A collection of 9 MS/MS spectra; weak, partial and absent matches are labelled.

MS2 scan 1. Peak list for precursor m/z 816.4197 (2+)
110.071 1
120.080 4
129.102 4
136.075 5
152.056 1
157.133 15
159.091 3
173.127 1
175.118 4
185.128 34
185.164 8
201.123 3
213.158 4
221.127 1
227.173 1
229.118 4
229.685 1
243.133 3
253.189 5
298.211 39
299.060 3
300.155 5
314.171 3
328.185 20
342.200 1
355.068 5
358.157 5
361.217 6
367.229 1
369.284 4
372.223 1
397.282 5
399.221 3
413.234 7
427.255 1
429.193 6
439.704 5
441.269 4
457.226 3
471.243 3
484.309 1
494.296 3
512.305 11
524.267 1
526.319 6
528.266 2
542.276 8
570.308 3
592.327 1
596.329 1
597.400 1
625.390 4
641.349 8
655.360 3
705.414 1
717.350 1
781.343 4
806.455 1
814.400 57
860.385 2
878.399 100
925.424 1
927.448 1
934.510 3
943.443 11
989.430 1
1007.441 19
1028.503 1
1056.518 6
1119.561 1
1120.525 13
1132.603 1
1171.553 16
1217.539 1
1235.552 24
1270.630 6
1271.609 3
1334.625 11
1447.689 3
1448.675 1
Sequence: not identified

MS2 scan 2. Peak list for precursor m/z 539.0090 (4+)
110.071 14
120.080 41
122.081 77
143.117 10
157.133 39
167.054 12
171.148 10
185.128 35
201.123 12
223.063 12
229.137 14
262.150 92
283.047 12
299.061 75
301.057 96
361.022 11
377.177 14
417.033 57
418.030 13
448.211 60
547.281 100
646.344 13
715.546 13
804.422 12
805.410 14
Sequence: no confident match

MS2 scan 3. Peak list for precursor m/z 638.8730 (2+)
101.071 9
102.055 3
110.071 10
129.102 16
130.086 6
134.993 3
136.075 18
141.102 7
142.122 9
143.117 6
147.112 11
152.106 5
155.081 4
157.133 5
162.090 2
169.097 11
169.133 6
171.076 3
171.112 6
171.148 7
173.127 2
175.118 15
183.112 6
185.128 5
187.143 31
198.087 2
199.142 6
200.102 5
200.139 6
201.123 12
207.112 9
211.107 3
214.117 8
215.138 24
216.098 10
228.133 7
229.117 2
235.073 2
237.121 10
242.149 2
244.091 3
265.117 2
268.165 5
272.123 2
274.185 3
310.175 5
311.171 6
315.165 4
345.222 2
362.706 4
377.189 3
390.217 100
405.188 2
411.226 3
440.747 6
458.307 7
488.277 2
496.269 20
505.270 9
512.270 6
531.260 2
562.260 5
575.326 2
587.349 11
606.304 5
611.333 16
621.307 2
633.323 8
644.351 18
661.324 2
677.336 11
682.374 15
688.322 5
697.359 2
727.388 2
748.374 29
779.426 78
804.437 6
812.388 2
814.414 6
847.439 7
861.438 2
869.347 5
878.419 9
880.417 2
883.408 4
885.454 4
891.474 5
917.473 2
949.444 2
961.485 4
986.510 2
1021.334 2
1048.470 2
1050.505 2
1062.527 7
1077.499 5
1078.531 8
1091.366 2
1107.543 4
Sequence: unassigned

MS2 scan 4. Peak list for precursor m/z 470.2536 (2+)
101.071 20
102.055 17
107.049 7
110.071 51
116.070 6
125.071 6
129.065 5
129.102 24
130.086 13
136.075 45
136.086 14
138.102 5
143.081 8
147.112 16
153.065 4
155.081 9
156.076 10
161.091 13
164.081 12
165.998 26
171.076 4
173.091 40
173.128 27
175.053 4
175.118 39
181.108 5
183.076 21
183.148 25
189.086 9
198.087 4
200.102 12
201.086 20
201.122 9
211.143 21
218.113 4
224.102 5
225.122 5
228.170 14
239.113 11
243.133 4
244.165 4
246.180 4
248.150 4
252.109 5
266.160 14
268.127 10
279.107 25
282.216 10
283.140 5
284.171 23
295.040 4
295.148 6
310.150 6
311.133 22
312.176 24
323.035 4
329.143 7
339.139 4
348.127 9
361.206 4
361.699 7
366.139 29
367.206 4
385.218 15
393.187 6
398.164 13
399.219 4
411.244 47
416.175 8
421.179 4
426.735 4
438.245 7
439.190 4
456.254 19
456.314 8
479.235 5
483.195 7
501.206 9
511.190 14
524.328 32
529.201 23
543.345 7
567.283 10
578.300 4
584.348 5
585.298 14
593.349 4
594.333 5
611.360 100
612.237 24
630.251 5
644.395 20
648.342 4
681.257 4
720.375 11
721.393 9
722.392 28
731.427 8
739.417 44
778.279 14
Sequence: no reliable match

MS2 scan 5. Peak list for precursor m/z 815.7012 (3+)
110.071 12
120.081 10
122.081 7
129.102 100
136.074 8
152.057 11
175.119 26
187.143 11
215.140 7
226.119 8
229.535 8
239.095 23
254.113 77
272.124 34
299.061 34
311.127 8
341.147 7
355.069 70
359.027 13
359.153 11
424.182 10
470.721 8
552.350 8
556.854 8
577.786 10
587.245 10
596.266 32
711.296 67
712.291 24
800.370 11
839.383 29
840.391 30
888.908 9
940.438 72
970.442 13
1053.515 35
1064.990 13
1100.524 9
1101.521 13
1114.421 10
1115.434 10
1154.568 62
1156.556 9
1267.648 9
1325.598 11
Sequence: unassigned

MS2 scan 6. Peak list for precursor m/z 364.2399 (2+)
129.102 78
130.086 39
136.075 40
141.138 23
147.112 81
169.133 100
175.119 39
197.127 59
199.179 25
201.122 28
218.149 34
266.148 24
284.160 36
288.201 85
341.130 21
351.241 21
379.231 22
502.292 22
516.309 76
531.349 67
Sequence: not identified

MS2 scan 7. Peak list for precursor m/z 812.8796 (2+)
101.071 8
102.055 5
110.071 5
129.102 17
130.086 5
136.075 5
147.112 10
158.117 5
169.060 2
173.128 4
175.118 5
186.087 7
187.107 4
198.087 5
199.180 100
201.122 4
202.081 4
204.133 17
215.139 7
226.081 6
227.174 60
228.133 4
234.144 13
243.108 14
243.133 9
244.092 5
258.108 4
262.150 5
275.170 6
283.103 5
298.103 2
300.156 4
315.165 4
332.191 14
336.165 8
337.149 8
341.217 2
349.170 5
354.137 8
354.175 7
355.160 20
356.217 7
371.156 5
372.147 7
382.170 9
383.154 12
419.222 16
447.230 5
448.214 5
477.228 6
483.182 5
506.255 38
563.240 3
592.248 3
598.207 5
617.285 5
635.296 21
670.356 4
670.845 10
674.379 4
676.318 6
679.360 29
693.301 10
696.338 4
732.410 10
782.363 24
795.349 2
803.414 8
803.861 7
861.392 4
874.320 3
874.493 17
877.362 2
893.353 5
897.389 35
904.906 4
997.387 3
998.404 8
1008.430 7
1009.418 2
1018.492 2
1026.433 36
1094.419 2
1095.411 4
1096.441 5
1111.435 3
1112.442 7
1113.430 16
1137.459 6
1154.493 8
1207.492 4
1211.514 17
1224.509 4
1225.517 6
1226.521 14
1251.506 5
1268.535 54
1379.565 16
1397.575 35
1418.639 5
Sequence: no reliable match

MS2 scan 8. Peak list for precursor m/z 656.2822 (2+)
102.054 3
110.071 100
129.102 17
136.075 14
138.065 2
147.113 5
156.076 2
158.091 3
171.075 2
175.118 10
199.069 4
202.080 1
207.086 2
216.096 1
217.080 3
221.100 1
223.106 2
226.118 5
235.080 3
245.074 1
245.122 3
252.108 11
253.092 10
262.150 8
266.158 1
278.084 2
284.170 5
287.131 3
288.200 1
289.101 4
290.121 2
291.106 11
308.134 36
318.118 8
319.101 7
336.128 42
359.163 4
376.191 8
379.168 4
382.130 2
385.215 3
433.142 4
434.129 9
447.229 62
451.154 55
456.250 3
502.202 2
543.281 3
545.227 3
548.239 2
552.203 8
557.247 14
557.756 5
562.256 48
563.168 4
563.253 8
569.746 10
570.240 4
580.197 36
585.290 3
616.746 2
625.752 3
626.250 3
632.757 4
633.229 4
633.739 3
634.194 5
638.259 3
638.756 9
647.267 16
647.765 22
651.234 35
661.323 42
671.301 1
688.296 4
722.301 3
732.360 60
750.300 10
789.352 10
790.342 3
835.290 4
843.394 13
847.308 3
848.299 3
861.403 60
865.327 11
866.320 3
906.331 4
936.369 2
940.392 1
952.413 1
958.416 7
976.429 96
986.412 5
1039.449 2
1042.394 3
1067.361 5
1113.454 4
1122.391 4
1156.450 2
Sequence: no confident match

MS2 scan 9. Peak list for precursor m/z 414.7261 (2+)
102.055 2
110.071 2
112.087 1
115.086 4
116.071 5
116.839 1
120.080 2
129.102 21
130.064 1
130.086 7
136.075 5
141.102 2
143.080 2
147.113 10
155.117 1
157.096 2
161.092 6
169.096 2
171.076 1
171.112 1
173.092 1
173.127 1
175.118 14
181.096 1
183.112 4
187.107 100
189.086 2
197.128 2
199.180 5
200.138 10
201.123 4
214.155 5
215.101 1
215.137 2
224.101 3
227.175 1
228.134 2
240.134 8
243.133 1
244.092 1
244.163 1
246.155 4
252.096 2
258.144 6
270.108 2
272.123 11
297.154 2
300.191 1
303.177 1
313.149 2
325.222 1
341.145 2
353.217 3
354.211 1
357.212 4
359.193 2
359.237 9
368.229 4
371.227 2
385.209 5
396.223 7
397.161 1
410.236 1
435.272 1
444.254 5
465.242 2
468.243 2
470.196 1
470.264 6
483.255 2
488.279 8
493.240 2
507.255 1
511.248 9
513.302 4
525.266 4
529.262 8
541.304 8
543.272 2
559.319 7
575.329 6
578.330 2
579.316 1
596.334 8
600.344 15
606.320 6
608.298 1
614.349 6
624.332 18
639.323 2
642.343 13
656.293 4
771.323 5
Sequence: no reliable match

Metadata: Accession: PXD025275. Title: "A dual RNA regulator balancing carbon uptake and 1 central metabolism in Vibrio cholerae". organism=Vibrio cholerae O1 biovar El Tor str. N16961. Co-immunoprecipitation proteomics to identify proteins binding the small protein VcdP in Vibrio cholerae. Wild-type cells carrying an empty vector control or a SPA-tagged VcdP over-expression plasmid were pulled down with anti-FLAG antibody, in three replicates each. Proteins were subjected to digestion with trypsin. Measured on Q Exactive Plus (HCD).